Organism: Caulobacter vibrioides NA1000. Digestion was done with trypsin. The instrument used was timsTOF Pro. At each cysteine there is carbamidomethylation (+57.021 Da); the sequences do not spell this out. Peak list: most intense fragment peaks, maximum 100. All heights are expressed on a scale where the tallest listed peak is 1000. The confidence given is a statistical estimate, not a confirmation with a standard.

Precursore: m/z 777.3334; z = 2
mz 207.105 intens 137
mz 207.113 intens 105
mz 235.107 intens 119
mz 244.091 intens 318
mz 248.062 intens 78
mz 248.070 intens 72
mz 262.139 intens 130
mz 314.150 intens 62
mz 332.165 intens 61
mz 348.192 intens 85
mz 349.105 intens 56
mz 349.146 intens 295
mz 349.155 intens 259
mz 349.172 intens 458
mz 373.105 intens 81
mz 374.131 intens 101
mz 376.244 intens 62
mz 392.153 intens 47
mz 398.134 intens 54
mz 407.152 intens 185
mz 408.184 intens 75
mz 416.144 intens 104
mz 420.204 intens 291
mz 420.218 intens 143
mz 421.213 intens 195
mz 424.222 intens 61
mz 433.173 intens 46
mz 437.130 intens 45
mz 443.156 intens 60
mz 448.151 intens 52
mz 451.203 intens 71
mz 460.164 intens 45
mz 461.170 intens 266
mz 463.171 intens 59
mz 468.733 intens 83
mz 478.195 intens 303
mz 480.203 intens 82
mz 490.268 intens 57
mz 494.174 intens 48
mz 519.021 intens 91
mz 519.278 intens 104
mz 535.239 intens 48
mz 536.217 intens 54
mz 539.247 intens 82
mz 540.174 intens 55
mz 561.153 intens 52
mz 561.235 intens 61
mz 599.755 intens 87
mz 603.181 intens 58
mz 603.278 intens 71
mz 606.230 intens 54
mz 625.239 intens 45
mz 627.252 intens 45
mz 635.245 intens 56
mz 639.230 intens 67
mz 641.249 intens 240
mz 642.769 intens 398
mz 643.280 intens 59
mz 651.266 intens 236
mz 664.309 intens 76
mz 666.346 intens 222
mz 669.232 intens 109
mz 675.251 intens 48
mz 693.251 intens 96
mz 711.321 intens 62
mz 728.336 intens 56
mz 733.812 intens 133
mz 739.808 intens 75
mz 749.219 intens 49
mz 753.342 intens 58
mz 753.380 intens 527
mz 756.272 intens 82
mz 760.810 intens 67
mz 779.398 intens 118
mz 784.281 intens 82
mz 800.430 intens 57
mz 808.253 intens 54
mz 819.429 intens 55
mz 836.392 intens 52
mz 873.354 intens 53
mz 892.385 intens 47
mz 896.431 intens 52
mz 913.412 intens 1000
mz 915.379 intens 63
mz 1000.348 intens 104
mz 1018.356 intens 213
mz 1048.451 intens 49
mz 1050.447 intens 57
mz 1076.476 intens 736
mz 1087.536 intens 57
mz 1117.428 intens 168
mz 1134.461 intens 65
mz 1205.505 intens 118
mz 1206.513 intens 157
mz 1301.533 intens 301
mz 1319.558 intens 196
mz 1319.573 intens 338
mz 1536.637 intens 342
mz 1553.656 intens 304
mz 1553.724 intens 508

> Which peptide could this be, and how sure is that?
SFNEYCSFVASDK (0.99)

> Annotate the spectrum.
y2 (262.139), y3 (349.172), y4 (420.204), y5 (519.278), y6 (666.346), y7 (753.380), y8 (913.412), y9 (1076.476), y11 (1319.558), y12++ (733.812), b2 (235.107), b3 (349.155), b4 (478.195), b5 (641.249), b9 (1134.461), b10 (1205.505), y11-H2O (1301.533), y11-H2O++ (651.266), b4-NH3 (461.170), b8-NH3 (1018.356), b9-NH3 (1117.428), a2 (207.113), prec (1553.656), int(NE) (244.091), int(CS) (248.070), int(EYCS) (540.174), b10 M+1 (1206.513)

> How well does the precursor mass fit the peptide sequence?
With a calculated m/z of 777.3325, the error comes to +1.2 ppm.

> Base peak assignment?
m/z 913.412 is y8: the last 8 residues (CSFVASDK), charge 1+.

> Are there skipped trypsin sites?
Count: 0.